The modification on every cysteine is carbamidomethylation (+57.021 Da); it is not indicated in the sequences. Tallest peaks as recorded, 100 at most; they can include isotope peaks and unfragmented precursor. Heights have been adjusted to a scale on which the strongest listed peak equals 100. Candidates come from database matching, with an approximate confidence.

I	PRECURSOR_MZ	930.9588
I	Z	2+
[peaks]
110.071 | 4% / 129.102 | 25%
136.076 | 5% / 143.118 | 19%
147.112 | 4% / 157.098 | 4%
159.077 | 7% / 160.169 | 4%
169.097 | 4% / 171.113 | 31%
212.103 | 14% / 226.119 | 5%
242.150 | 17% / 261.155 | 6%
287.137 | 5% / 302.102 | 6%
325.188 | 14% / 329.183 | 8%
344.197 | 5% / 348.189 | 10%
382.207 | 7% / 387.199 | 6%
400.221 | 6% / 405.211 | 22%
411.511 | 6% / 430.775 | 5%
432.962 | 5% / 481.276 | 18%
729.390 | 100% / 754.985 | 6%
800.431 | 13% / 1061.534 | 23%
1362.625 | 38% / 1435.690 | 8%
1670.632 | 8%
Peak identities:
mz,ion
129.102,y1-H2O
143.118,a2
147.112,y1
157.098,int. GV
159.077,int. TG
169.097,int. AP
171.113,b2
212.103,int. PN
242.150,b3
261.155,y2
325.188,b4-H2O
329.183,int. ATGV
348.189,y3
382.207,b5-H2O
387.199,y4-H2O
400.221,b5
405.211,y4
481.276,b6-H2O
729.390,y7
800.431,y8
1061.534,y11
1362.625,y14
Top candidate: GLATGVGDEGGFAPNLGSNK, probability 0.99
PTMs: none | Formula: C79H125N23O29 | Precursor error: +0.9 ppm | Bond coverage: 11 of 19 | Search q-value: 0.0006 | Protein match: Enolase (eno, Q31QJ8) | Protein positions: 201-220 | Precursor neutral mass: 1859.903 Da | Residues the ladder does not order: G1-L2, T4-G5, G7-E9, G10-F12, P14-L16

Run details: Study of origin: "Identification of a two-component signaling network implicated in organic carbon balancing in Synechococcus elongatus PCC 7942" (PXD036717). Sample organism: Synechococcus elongatus PCC 7942 = FACHB-805. The sample: strain: PCC 7942; material: cells; genotype: sucrose export strain (CscB-SPS); extract: streptavidin-enriched biotinylated proteins; comparison: RpaA-APEX2 bait versus parent strain without fusion. The proteins had been digested by trypsin. The instrument was Q Exactive. Fragment peaks have been charge-reduced to 1+ wherever their charge could be determined.